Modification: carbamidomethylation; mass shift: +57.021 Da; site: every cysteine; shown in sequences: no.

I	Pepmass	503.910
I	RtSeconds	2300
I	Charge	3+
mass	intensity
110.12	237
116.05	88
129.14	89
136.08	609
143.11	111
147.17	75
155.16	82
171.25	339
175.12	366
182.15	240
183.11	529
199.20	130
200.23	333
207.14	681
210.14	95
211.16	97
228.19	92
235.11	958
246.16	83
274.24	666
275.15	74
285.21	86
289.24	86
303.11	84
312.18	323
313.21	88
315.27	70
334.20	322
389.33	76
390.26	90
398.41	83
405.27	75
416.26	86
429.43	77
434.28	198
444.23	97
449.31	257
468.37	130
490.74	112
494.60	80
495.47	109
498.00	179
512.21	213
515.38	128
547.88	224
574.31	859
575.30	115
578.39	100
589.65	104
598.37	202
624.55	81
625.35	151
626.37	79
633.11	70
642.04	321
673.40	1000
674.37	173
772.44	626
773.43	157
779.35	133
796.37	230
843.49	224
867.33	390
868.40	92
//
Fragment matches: y1 = 175.12, y2 = 312.18, y3 = 449.31, y4 = 578.39, y5 = 796.37, y6 = 867.33, y6++ = 434.28, y7++ = 490.74, y8++ = 547.88, y9++ = 598.37, y10++ = 642.04, b2 = 228.19, b3 = 315.27, b4 = 416.26, y5-NH3 = 779.35, b2-H2O = 210.14, b2-NH3 = 211.16, b5-H2O = 512.21, b6-H2O = 625.35, a2 = 200.23, precursor-H2O+++ = 498.00, immonium H = 110.12, y6 iso1 = 868.40
Peptide matches:
* QVSTNLAW(diox)EHHR (90%)
PTMs: dioxidation on W8 | Molecular formula: C64H96N22O21

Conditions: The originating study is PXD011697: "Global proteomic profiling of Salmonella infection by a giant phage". Experimental condition: organism: Salmonella enterica serovar Typhimurium; material: cells; medium: M9CA medium with glucose. Digestion: trypsin. Analysis was carried out on Orbitrap Fusion Lumos. Fragment m/z values are accurate only to about 0.5.